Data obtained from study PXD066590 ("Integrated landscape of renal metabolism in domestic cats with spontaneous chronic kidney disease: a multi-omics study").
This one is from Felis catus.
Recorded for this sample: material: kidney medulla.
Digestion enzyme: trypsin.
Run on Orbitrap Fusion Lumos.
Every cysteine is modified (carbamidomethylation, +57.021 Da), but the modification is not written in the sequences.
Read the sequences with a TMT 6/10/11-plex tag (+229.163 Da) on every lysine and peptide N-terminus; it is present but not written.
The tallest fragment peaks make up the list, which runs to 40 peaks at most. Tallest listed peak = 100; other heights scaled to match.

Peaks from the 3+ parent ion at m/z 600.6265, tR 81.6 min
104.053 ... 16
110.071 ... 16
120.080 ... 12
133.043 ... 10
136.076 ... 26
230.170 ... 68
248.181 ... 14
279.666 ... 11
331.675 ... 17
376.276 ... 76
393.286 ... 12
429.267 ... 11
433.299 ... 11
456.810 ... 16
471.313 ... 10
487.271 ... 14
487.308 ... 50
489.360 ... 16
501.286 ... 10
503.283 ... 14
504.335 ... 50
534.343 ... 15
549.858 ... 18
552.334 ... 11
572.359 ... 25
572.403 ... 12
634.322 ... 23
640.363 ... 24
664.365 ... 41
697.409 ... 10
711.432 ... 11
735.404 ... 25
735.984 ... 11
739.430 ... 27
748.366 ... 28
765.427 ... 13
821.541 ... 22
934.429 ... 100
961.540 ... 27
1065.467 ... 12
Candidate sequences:
  SWMNADMACQK (99%)
PTMs: only the fixed ones | Elemental formula: C70[13C]8H124N18[15N]2O22S3 | Precursor error: +0.4 ppm | Matched intensity: 55% | Bond coverage: 8 of 10 | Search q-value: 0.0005 | Precursor neutral mass: 1798.858 Da | Residues the ladder does not order: S1-W2, A5-D6
Fragment annotation:
| m/z | ion |
|---|---|
| 376.28 | y1 |
| 504.34 | y2 |
| 664.37 | y3 |
| 735.40 | y4 |
| 503.28 | b2 |
| 634.32 | b3 |
| 748.37 | b4 |
| 934.43 | b6 |
| 1065.47 | b7 |
| 487.31 | y2-17 |
| 104.05 | immonium M |
| 133.04 | immonium C(cam) |
| 230.17 | whole tag |